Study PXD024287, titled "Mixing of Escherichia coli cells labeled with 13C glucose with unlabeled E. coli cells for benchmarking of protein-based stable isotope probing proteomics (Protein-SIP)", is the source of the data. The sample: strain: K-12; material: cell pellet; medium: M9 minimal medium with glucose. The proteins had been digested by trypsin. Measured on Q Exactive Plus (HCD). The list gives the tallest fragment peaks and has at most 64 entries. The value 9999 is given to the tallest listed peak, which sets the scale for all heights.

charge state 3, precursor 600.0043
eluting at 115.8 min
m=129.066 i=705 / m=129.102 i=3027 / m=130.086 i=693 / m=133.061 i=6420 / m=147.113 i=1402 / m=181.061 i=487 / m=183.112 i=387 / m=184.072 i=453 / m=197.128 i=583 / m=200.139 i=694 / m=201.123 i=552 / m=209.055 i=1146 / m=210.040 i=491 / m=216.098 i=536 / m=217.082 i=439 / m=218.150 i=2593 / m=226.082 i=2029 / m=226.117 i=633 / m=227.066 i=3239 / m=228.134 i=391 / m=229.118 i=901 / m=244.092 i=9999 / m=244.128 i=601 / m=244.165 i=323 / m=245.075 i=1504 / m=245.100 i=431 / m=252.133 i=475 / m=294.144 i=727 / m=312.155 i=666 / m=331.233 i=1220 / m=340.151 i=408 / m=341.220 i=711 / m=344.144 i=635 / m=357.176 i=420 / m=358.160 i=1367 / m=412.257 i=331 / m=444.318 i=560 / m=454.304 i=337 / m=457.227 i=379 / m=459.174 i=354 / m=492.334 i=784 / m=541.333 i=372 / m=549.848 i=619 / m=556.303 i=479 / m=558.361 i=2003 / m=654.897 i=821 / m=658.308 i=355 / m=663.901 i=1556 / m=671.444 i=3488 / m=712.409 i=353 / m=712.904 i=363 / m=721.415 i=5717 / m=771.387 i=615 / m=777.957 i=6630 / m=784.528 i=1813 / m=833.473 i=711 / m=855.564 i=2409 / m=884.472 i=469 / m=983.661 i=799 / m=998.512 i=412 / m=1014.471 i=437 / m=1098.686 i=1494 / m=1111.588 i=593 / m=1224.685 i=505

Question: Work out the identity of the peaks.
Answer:
y1-18 129.102
y1-17 130.086
y1 147.113
y2-18 200.139
y2-17 201.123
a2 216.098
internal-DE-28 217.082
y2 218.150
b2-18 226.082
b2-17 227.066
internal-LN 228.134
internal-ID 229.118
b2 244.092
internal-DK 244.128
internal-DE 245.075
y3 331.233
b3-17 340.151
internal-LLN 341.220
internal-DEV 344.144
b3 357.176
internal-IDE 358.160
internal-ALLN 412.257
y4 444.318
internal-LLNL 454.304
internal-IDEV 457.227
internal-DEVD 459.174
y9^2+ 492.334
y5-17 541.333
y10^2+ 549.848
y5 558.361
y12-18^2+ 654.897
y12^2+ 663.901
y6 671.444
y13-18^2+ 712.409
y13-17^2+ 712.904
y13^2+ 721.415
y14^2+ 777.957
y7 784.528
y15-17^2+ 833.473
y8 855.564
y9 983.661
b9 1014.471
y10 1098.686

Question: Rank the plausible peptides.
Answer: DQIDEVDKALLNLLAK
Probability: 99%